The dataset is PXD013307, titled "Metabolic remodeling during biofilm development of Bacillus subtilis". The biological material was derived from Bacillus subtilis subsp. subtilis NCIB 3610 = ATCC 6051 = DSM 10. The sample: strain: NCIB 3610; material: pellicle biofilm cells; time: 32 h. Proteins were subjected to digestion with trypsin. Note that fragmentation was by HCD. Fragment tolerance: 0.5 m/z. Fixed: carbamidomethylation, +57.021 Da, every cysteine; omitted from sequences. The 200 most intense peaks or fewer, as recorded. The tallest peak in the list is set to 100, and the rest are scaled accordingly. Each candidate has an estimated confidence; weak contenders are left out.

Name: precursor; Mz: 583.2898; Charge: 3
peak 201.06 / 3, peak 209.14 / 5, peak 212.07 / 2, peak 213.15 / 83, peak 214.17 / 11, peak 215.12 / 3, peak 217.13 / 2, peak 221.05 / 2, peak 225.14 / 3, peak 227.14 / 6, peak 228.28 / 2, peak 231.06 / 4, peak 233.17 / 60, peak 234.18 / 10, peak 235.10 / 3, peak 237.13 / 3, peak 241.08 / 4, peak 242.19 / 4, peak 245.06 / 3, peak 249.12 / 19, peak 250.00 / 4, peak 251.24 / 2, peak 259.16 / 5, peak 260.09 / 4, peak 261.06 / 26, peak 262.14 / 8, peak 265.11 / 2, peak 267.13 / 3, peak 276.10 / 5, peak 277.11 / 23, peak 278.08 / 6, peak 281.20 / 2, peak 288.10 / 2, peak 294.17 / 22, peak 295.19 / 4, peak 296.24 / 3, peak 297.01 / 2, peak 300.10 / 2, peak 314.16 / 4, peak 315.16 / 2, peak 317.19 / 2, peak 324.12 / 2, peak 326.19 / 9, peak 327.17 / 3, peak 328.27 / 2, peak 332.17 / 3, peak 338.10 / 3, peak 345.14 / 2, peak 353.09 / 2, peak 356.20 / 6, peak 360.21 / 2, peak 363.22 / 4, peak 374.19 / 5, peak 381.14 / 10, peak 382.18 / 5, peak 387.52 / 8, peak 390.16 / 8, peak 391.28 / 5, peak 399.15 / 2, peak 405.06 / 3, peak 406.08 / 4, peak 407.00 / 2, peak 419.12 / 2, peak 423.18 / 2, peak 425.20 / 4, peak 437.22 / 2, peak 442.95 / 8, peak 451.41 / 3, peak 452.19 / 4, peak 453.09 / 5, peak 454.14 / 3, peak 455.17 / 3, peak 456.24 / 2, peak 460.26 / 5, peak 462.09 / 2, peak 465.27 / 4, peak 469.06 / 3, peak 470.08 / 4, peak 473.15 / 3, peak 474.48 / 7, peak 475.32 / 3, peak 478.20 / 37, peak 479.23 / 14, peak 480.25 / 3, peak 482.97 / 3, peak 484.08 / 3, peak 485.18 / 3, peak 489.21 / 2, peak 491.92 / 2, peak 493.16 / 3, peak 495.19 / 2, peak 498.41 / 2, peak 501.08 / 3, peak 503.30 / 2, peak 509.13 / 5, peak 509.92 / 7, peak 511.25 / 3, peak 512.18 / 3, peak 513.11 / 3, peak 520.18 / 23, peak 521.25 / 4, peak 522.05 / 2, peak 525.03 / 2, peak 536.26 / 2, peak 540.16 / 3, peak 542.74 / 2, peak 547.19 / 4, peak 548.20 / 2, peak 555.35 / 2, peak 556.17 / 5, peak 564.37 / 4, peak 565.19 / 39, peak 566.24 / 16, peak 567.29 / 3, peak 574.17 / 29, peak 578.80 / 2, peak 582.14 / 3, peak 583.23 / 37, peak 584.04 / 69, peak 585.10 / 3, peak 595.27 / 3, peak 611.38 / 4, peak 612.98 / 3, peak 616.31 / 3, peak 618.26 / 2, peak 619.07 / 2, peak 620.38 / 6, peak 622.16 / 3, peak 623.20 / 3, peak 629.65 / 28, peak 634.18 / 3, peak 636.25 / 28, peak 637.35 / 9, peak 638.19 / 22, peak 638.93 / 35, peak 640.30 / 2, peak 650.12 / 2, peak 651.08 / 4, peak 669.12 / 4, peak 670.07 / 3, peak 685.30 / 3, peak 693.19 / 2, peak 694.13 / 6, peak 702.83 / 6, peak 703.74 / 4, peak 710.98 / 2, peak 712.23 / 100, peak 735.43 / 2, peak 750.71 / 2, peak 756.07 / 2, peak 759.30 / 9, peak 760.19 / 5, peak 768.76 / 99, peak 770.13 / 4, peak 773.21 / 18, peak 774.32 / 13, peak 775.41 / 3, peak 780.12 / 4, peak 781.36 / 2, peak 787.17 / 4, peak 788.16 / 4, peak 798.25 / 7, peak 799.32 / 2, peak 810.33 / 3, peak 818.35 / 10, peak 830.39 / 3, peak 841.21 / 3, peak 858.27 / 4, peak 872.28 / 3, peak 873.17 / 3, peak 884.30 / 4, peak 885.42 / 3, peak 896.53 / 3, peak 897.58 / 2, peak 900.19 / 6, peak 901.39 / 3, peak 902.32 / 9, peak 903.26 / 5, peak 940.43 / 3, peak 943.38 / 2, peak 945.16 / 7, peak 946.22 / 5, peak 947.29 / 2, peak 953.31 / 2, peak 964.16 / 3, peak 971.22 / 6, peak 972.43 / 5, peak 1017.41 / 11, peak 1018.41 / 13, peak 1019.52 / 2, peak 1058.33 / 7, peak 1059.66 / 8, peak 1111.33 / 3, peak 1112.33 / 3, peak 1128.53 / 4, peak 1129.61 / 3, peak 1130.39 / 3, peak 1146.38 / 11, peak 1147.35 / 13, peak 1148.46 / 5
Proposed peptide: LVLFEEDEHASPSFK, 99%
Formula: C80H118N18O26 | Calculated mass: 1746.8465 Da | Error: +0.6 ppm | Share of listed intensity explained: 40% | Species: Bacillus subtilis | Measured neutral mass: 1746.848 Da | Residues the ladder does not order: L1-V2, F14-K15
Interpreted peaks: y2 +FK (294.17), y3 +S (381.14), y4 +P (478.20), y5 +S (565.19), y6 +A (636.25), y7 +H (773.21), y7²⁺ (387.52), y8 +E (902.32), y9 +D (1017.41), y10 +E (1146.38), y10²⁺ (574.17), y11²⁺ +E (638.19), y12²⁺ +F (712.23), y13²⁺ +L (768.76), b2 +LV (213.15), b3 +L (326.19), y2-NH3 (277.11), y13-H2O²⁺ (759.30), y14²⁺ or a7 (818.35), y4 isotope (479.23), y5 isotope (566.24), y6 isotope (637.35), y8 isotope (903.26)